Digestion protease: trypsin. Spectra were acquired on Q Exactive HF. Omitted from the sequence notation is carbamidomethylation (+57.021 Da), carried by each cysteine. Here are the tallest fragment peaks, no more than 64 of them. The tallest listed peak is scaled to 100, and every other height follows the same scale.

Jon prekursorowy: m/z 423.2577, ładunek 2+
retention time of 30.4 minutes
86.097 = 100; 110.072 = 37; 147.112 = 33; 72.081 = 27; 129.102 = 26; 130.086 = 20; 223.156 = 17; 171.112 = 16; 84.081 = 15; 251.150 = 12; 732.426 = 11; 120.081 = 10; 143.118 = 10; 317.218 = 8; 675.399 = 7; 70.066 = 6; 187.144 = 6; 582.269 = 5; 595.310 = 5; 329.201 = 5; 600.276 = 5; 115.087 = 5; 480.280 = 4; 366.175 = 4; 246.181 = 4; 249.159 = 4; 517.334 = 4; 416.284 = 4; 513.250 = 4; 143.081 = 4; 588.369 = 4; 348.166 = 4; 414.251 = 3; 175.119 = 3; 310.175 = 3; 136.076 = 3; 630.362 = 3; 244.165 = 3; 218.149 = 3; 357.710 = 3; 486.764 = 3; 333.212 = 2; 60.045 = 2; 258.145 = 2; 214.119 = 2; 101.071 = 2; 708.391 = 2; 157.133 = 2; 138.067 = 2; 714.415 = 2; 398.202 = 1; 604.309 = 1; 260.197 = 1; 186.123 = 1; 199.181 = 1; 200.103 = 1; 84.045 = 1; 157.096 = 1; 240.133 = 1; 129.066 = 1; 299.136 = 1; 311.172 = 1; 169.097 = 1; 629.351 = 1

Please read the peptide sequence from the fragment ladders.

The neutral mass is 844.501 Da for the 2+ precursor at m/z 423.2577.

y series, C-terminal residue first, counted from water plus a proton (19.018):
y1 147.112: +128.094 = K
y2 260.197: +113.085 = L/I
y3 317.218: +57.021 = G
y4 416.284: +99.066 = V
y5 517.334: +101.050 = T
y6 588.369: +71.035 = A
y7 675.399: +87.030 = S
y8 732.426: +57.027 = G
Subtracting the last y ion from MH+: 113.08 = L/I

b ladder, starting at 1.007 for a proton, read from the N-terminus:
b2 171.112: +170.105 = tentatively A + V, or G + L/I, order unknown
b3 258.145: +87.033 = S

Peptide match LGSATVGLK; calc. mass 844.502 Da. The steps do not tell L from I, so the letters chosen there are not shown by the ladders.

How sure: very strong
Ions assigned: 60.05: S immonium, 72.08: V immonium, 84.08: K-NH3 immonium, 86.10: L/I immonium, 129.10: y1-H2O, 130.09: y1-NH3, 143.12: a2, 147.11: y1, 157.10: internal-VG, 171.11: b2, 240.13: b3-H2O, 258.15: b3, 260.20: y2, 311.17: b4-H2O, 317.22: y3, 329.20: y7-H2O²⁺, 357.71: y8-H2O²⁺, 414.25: precursor-H2O²⁺, 416.28: y4, 517.33: y5, 588.37: y6, 675.40: y7, 714.42: y8-H2O, 732.43: y8
Probable second peptide in the scan: HIDFSVK (2+), giving 246.18: y2, 251.15: b2, 333.21: y3, 366.18: b3, 480.28: y4, 595.31: y5, 600.28: b5, 708.39: y6